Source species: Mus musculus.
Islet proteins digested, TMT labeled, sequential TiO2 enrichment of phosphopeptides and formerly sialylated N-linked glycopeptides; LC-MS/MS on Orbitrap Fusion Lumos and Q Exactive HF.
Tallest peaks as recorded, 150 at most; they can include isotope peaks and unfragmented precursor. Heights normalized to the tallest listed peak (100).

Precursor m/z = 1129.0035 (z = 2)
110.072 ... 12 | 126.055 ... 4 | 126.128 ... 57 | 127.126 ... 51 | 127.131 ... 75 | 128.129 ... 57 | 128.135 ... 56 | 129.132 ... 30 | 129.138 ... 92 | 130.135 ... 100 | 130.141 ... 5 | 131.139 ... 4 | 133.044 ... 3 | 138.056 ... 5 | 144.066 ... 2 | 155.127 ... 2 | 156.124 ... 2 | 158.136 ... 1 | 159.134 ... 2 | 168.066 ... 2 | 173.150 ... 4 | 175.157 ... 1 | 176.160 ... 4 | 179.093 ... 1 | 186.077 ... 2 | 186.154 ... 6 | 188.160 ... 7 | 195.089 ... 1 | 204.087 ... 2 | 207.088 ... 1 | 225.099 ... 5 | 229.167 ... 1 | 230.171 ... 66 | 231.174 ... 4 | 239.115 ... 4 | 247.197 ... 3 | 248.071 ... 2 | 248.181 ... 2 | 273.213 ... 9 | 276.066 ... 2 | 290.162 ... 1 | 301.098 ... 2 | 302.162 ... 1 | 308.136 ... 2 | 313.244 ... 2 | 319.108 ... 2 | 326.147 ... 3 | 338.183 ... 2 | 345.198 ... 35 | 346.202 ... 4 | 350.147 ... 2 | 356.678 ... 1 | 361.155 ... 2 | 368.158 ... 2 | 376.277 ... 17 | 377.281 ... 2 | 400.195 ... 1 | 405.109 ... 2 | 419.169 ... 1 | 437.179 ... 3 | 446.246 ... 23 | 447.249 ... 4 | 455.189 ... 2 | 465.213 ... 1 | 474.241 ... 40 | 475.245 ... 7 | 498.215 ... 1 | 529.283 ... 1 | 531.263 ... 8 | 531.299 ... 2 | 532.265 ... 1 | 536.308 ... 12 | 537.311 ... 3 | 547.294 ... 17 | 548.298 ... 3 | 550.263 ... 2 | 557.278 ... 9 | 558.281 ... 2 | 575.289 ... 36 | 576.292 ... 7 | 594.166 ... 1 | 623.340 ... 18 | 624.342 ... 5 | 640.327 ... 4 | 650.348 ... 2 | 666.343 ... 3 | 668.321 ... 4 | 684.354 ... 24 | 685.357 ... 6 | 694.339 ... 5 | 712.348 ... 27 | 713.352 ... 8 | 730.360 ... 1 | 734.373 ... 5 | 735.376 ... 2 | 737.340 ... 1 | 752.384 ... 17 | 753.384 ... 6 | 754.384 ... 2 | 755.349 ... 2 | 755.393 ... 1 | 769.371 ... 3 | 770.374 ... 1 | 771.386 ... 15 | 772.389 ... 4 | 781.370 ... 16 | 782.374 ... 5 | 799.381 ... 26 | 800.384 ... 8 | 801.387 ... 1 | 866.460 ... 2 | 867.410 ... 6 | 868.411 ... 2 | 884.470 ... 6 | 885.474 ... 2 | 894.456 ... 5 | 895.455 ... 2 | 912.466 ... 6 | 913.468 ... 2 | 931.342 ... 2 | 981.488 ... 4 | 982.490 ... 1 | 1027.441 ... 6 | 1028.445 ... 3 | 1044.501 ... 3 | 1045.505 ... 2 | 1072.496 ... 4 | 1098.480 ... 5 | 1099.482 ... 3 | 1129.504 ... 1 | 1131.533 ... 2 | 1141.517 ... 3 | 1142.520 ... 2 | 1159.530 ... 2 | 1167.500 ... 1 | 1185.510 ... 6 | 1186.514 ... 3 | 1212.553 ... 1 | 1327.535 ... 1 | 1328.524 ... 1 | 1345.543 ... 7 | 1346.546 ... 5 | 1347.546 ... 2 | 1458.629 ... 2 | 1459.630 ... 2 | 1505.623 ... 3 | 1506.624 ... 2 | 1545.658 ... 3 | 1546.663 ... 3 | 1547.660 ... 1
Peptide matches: {"[TMT6plex]-N[Deamidated]ETHSIC[Carbamidomethyl]SAC[Carbamidomethyl]DESC[Carbamidomethyl]K[TMT6plex]": "confident"}
PTMs: a TMT 6/10/11-plex tag on the N-terminus, deamidation on N1, carbamidomethylation on C7, carbamidomethylation on C10, carbamidomethylation on C14 and a TMT 6/10/11-plex tag on K15
Chemical formula: C83[13C]8H147N23[15N]2O35S3
Monoisotopic mass: 2255.9863 Da
Intensity explained: 90%
Backbone bonds with an ion: 14 of 14
Protein: Protein disulfide isomerase Creld2 (Creld2, Q9CYA0)
Location: 188-202
Species: Mus musculus
Measured neutral mass: 2255.992 Da
Matched peaks: 110.072 is H immonium; 126.128 is reporter; 127.126 is reporter; 127.131 is reporter; 128.129 is reporter; 128.135 is reporter; 129.132 is reporter; 129.138 is reporter; 130.135 is reporter; 130.141 is reporter; 131.139 is reporter; 133.044 is C(cam) immonium; 207.088 is int(HS-H2O); 225.099 is int(HS); 230.171 is whole tag; 231.174 is whole tag M+1; 239.115 is int(TH); 248.071 is int(C[Carbamidomethyl]S); 276.066 is int(C[Carbamidomethyl]D); 301.098 is int(C[Carbamidomethyl]SA-H2O); 308.136 is int(THS-H2O); 319.108 is int(C[Carbamidomethyl]SA); 326.147 is int(THS); 338.183 is int(HSI); 345.198 is b1+; 346.202 is b1+ M+1; 350.147 is int(ETH-H2O); 361.155 is int(SIC[Carbamidomethyl]); 368.158 is int(ETH); 376.277 is y1+; 377.281 is y1+ M+1; 405.109 is int(C[Carbamidomethyl]DE); 446.246 is a2+; 447.249 is a2+ M+1; 455.189 is int(ETHS); 474.241 is b2+; 475.245 is b2+ M+1; 498.215 is int(HSIC[Carbamidomethyl]); 536.308 is y2+; 537.311 is y2+ M+1; 547.294 is a3+; 548.298 is a3+ M+1; 557.278 is b3-H2O+; 558.281 is b3-H2O+ M+1; 575.289 is b3+; 576.292 is b3+ M+1; 623.340 is y3+; 624.342 is y3+ M+1; 684.354 is a4+; 685.357 is a4+ M+1; 694.339 is b4-H2O+; 712.348 is b4+; 713.352 is b4+ M+1; 734.373 is y4-H2O+; 735.376 is y4-H2O+ M+1; 752.384 is y4+; 753.384 is y4+ M+1; 754.384 is y4+ M+2; 755.393 is y4+ M+3; 771.386 is a5+; 772.389 is a5+ M+1; 781.370 is b5-H2O+; 782.374 is b5-H2O+ M+1; 799.381 is b5+; 800.384 is b5+ M+1; 801.387 is b5+ M+2; 867.410 is y5+; 868.411 is y5+ M+1; 884.470 is a6+; 885.474 is a6+ M+1; 894.456 is b6-H2O+; 895.455 is b6-H2O+ M+1; 912.466 is b6+; 913.468 is b6+ M+1; 1027.441 is y6+; 1028.445 is y6+ M+1; 1044.501 is a7+; 1045.505 is a7+ M+1; 1072.496 is b7+; 1098.480 is y7+; 1099.482 is y7+ M+1; 1131.533 is a8+; 1141.517 is b8-H2O+; 1142.520 is b8-H2O+ M+1; 1159.530 is b8+; 1167.500 is y8-H2O+; 1185.510 is y8+; 1186.514 is y8+ M+1; 1212.553 is b9-H2O+; 1327.535 is y9-H2O+; 1328.524 is y9-NH3+; 1345.543 is y9+; 1346.546 is y9+ M+1; 1347.546 is y9+ M+2; 1458.629 is y10+; 1459.630 is y10+ M+1; 1505.623 is b11+; 1506.624 is b11+ M+1; 1545.658 is y11+; 1546.663 is y11+ M+1; 1547.660 is y11+ M+2